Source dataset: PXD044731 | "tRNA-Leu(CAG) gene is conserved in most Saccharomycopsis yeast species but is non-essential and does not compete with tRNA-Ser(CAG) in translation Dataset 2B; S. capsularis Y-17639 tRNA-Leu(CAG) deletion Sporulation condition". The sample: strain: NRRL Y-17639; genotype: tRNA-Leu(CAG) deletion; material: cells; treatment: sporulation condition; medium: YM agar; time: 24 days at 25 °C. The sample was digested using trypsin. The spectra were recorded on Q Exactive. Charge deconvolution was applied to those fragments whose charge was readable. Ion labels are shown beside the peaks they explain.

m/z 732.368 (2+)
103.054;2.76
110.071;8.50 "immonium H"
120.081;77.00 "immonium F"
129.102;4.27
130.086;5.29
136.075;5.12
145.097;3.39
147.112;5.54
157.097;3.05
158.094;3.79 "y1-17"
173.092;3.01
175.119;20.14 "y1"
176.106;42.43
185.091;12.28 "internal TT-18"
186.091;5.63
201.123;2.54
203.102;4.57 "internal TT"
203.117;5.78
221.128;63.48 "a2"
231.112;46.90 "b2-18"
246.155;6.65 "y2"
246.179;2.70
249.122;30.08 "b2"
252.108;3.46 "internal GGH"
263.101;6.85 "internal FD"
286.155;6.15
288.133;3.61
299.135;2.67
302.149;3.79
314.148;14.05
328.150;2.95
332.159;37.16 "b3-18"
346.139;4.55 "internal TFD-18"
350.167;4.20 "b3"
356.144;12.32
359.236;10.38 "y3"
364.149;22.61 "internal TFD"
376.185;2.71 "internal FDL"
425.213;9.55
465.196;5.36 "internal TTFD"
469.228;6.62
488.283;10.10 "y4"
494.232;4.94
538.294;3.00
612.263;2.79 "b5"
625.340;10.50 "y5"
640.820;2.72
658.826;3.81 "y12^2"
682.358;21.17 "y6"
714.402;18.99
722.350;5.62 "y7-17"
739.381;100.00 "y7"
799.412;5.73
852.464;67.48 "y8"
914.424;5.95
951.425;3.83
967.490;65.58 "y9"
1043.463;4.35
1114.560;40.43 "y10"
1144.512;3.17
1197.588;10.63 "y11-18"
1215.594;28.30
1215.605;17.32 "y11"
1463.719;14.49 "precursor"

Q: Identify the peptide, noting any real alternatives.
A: FTTFDLGGHELAR (confidence 99%)

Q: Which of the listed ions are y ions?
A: y1, y2, y3, y4, y5, y6, y7, y8, y9, y10, y11 and y12.

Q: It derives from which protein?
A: Small COPII coat GTPase SAR1 (DASC09_042780, A0AAV5QQ84, Saccharomycopsis crataegensis), residues 66 to 78.

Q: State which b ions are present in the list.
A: b2, b3 and b5.

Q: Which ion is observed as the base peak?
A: The ion y7 gives the peak at m/z 739.381; it corresponds to the last 7 residues (GGHELAR), charge 1+.